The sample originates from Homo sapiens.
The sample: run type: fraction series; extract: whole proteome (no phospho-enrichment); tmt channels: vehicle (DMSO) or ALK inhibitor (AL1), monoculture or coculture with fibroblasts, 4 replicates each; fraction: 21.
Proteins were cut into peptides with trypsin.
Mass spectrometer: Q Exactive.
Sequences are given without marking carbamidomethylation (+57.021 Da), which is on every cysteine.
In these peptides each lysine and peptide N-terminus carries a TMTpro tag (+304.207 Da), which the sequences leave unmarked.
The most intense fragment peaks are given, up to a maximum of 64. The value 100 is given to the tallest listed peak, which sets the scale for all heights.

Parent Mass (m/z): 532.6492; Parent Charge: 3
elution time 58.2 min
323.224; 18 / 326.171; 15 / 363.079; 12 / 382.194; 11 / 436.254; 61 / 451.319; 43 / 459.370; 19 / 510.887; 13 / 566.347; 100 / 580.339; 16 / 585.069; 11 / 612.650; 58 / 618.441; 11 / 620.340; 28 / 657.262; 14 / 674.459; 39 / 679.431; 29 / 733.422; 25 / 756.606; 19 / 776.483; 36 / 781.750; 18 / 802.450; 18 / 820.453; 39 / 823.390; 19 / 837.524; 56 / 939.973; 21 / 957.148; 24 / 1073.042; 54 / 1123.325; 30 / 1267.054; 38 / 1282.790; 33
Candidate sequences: {"MPSLSPIDK": "confident, 99%"}
Modifications: only the fixed ones; Chemical formula: C59[13C]14H124N12[15N]4O20S; Matched intensity: 43%; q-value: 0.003; Source protein: Unconventional myosin-Ib (MYO1B, O43795); Location: 889-897
Fragment matches: 451.319: y1; 566.347: y2; 679.431: y3; 776.483: y4; 436.254: b1; 620.340: b3; 733.422: b4; 820.453: b5; 802.450: b5-H2O; 326.171: PID internal